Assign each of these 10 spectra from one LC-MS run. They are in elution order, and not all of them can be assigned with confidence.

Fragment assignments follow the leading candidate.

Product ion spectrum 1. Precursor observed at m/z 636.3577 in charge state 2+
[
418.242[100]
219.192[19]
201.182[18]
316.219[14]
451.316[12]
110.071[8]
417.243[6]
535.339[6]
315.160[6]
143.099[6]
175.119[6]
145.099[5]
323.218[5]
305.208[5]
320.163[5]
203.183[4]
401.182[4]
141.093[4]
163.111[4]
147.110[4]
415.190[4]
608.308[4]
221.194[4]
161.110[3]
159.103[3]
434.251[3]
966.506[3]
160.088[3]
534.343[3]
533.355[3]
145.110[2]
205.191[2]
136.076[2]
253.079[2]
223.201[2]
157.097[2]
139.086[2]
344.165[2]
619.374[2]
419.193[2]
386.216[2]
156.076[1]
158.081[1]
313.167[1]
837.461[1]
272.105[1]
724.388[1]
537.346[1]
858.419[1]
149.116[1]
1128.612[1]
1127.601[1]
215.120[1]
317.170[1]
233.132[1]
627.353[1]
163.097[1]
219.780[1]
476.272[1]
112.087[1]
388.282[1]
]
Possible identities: none found

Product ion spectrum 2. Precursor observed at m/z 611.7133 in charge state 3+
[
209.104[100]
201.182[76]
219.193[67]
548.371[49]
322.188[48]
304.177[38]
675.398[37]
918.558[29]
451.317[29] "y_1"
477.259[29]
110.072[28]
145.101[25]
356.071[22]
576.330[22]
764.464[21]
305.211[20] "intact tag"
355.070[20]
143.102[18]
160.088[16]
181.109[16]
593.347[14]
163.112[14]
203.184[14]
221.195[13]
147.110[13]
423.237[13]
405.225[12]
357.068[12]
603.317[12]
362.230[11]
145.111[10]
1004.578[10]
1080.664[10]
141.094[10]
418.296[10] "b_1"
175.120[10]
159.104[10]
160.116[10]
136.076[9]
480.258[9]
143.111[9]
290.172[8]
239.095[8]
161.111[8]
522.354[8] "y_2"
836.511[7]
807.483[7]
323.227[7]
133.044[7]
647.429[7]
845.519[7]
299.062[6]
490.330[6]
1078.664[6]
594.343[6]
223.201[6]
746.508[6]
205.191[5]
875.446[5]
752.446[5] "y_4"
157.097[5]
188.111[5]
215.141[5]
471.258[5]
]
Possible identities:
#1 (+304.21)-LK(+304.21)ETTEAK(+304.21) with an M+1 precursor 85%
#2 another sequence or form 15%
Theoretical neutral mass: 1831.1183 Da
Bonds covered: 4 of 7
Protein match: SET and MYND domain-containing protein 4 (C7M84_025109, A0A3R7PZ73)

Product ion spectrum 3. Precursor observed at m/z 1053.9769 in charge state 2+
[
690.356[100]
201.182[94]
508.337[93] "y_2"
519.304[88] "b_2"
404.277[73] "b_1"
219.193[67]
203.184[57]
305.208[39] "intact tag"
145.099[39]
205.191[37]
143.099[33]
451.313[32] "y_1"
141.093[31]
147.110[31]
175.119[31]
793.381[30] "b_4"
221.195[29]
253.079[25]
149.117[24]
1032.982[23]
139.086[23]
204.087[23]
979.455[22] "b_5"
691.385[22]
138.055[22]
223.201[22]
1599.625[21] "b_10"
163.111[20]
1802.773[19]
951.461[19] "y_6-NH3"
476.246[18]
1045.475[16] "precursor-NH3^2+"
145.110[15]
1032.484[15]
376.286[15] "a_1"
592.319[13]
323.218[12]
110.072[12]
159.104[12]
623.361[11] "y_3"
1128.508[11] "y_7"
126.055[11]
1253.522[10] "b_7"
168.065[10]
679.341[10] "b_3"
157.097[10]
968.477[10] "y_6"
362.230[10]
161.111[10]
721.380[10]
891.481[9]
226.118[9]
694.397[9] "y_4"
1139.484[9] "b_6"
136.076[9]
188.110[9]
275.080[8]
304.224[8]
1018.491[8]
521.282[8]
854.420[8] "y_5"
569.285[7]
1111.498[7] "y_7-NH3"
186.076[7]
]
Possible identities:
#1 (+304.21)-VDC(+57.02)NWC(+57.02)NC(+57.02)AN(+0.98)GK(+304.21) 99%
Theoretical neutral mass: 2105.9542 Da
Mass error: -7.1 ppm
Bonds covered: 11 of 11

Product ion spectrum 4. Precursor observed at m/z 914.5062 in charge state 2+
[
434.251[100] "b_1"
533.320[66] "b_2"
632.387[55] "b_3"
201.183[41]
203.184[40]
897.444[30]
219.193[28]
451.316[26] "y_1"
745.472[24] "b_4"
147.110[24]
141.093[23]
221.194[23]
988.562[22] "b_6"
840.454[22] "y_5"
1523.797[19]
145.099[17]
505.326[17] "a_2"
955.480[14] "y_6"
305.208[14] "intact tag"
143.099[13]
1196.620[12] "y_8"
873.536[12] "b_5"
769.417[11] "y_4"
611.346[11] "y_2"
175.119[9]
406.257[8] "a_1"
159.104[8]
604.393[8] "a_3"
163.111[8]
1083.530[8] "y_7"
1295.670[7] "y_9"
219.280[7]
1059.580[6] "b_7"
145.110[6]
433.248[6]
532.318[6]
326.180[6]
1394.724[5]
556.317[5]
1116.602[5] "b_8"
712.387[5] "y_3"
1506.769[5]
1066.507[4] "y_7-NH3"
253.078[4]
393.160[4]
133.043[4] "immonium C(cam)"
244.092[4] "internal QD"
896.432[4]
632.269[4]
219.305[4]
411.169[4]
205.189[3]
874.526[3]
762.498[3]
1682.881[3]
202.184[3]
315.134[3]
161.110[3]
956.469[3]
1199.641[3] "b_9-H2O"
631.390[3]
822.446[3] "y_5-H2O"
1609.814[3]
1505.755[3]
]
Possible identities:
#1 (+304.21)-EVVLQDAGTC(+57.02)K(+304.21) 75%
#2 another sequence or form 25%

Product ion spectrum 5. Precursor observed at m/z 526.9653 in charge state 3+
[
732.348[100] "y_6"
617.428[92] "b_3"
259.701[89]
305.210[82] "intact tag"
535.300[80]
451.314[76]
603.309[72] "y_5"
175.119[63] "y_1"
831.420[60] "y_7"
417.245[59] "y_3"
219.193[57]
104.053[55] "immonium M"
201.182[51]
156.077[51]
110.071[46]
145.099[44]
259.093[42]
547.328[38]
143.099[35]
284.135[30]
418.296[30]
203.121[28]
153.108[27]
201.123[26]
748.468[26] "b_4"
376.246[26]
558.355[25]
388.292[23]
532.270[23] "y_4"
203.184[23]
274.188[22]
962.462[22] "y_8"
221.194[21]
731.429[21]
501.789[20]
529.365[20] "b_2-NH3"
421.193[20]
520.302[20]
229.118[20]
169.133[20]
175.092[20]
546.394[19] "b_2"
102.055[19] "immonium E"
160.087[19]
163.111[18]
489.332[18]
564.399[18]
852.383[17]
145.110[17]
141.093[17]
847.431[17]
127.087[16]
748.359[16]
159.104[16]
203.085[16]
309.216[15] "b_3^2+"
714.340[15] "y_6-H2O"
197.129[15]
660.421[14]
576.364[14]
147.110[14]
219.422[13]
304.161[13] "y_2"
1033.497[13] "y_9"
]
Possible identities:
#1 K(+304.21)LAMVEADLER 90%
#2 (+304.21)-KLAMVEADLER 5%
Positional isomers that this scan does not fully resolve.
Theoretical neutral mass: 1577.8754 Da
Mass error: -0.8 ppm
Bonds covered: 9 of 10

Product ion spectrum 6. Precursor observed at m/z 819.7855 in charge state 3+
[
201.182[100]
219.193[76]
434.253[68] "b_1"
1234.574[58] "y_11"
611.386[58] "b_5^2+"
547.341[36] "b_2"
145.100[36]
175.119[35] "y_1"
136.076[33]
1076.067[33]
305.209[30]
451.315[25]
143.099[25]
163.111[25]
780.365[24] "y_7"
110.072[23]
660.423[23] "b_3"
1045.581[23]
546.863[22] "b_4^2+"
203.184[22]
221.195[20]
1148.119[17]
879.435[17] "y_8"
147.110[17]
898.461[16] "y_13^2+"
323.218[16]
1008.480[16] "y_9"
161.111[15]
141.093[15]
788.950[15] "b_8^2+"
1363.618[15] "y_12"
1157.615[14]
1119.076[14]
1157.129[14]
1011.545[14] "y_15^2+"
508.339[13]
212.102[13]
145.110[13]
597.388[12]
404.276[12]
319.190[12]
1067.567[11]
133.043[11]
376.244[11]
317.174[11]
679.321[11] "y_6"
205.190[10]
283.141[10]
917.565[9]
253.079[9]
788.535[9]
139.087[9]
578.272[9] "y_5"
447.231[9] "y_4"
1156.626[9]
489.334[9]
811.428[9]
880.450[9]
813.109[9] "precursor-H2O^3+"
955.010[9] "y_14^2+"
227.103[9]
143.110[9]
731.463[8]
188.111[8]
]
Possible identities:
#1 (+304.21)-EILK(+304.21)EPEEVTTMSGQR with an M+2 precursor 99%
Theoretical neutral mass: 2454.3249 Da
Bonds covered: 12 of 15
Protein match: Putative cleavage and polyadenylation specificity factor 73 (C7M84_012331, A0A3R7M7S7)

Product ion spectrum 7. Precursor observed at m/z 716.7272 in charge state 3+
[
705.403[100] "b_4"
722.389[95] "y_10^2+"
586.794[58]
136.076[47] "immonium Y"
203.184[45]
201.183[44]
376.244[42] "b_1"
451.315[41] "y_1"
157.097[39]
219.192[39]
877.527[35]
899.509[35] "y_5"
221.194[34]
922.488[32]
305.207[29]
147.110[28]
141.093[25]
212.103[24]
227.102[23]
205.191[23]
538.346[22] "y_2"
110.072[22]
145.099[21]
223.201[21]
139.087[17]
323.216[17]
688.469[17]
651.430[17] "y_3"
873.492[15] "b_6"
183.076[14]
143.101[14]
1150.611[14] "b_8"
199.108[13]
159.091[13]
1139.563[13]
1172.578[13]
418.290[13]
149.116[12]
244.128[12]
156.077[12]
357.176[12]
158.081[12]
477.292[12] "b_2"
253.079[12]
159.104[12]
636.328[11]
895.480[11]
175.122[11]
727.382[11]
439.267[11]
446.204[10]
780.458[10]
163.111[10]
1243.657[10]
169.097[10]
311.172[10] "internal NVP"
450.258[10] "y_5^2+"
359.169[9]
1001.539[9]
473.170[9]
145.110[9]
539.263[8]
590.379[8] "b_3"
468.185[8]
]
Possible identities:
#1 (+304.21)-ATIDPAYNVPELSK(+304.21) with a sodium ion in place of a proton (+21.982 Da); the site is not settled 90%

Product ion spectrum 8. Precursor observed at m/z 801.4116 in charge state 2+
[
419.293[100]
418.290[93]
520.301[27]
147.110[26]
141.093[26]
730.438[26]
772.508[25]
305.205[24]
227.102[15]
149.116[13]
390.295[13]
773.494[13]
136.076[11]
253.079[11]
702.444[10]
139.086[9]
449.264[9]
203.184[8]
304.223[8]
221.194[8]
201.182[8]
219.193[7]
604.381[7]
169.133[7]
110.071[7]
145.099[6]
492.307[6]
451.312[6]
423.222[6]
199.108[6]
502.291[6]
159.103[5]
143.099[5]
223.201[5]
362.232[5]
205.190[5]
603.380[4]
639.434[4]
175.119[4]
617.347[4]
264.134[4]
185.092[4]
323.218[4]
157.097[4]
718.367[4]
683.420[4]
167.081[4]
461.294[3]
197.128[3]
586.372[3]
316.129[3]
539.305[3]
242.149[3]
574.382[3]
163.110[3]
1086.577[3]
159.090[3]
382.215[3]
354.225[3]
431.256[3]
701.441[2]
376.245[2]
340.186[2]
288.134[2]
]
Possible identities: no confident match

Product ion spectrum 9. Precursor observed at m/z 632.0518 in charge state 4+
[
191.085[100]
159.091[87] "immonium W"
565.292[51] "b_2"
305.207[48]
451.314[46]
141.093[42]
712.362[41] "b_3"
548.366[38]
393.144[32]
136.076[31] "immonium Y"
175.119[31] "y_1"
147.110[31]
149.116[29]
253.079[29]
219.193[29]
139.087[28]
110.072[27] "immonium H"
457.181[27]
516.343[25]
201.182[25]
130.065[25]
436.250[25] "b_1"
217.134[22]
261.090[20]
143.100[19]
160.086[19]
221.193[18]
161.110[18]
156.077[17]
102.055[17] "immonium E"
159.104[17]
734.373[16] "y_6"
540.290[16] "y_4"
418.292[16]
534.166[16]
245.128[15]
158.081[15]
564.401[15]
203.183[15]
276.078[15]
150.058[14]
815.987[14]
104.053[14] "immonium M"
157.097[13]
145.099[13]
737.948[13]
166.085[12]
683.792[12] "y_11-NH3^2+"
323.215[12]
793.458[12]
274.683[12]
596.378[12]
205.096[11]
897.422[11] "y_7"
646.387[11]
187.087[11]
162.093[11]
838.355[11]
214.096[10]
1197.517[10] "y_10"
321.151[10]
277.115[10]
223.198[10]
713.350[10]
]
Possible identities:
#1 (+304.21)-MEFPFWWNDAYGHHLDR 99%
Theoretical neutral mass: 2524.1689 Da
Mass error: +3.6 ppm
Bonds covered: 8 of 16
Specificity: one end was not made by the enzyme

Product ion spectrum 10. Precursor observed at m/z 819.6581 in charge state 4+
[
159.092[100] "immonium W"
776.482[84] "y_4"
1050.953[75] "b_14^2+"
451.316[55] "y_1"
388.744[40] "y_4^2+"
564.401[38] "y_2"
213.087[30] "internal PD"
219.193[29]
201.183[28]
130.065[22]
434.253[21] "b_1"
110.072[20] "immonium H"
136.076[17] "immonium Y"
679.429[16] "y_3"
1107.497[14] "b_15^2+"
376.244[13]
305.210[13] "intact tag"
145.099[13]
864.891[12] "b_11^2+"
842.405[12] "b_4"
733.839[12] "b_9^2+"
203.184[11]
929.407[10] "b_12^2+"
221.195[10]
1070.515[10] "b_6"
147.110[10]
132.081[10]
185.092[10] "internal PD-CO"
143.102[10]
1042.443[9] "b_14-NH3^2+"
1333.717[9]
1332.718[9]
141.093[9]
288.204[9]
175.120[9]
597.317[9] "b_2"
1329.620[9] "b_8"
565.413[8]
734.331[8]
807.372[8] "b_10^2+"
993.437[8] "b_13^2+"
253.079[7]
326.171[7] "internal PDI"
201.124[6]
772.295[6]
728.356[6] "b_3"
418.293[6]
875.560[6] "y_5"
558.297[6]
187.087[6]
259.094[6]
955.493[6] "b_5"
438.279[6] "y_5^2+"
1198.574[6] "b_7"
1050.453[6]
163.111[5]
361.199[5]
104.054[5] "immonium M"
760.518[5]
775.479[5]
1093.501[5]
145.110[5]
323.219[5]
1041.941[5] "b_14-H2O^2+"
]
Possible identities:
#1 (+304.21)-EYMNIDQMHFDEQDIWVPDIK(+304.21) with an M+1 precursor 99%
Theoretical neutral mass: 3273.5936 Da
Bonds covered: 20 of 20
Protein match: Putative acetylcholine receptor subunit alpha-type acr-16-like (C7M84_024377, A0A3R7QXW0)

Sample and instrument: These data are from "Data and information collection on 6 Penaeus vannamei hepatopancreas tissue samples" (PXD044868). The origin of the sample is Penaeus vannamei. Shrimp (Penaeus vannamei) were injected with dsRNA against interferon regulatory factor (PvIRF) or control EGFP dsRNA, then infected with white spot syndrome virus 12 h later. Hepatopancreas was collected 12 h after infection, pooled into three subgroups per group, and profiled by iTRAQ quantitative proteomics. Experimental condition: material: hepatopancreas; treatment: white spot syndrome virus infection; time: 12 h post infection. Digestion protease: trypsin. Instrument: Q Exactive HF.